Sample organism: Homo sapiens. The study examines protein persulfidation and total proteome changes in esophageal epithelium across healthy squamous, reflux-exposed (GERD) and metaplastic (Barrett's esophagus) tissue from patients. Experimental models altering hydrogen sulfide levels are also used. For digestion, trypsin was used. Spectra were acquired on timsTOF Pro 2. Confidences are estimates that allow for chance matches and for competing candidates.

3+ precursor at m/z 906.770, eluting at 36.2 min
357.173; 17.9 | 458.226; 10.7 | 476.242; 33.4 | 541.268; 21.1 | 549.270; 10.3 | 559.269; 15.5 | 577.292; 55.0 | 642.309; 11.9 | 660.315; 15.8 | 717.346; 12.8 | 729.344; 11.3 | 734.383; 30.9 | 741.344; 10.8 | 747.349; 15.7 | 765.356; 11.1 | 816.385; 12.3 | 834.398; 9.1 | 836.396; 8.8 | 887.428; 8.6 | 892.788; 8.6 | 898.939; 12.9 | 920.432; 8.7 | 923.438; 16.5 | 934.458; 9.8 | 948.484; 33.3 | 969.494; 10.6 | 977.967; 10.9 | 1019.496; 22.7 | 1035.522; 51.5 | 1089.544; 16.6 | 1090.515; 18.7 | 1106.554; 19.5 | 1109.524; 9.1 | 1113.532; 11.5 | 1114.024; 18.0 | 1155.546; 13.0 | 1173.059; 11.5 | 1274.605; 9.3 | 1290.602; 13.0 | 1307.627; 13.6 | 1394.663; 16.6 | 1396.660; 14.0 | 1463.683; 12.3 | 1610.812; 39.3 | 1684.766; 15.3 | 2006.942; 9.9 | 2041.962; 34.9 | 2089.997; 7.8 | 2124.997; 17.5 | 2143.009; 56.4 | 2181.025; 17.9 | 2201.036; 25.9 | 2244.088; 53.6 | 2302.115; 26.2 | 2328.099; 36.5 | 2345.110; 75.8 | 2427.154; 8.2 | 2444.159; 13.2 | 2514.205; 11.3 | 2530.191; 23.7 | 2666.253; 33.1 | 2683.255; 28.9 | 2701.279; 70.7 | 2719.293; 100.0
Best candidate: STSVTTTSSASVTTTSN(+0.98)ASGRRTSDVR (0.25); else STSVTTTSSASVTTTSNASGRRTSDVR as its M+1 isotope (0.05); else STSVTTTSSASVTTTSNASGRR(+0.98)TSDVR (0.05)
Precursor neutral mass: 2717.288 Da
Assignments (best match):
y25 2530.19
b5 476.24
b6 577.29
b8 765.36
b10 923.44
b12 1109.52
y26-NH3++ 1307.63
b4-H2O 357.17
b5-H2O 458.23
b6-H2O 559.27
b7-H2O 660.32
b8-H2O 747.35
b9-H2O 834.40
b15-H2O 1394.66
b22-NH3 2125.00
b23-NH3++ 1113.53
b25-H2O 2427.15
b23-NH3++ M+1 1114.02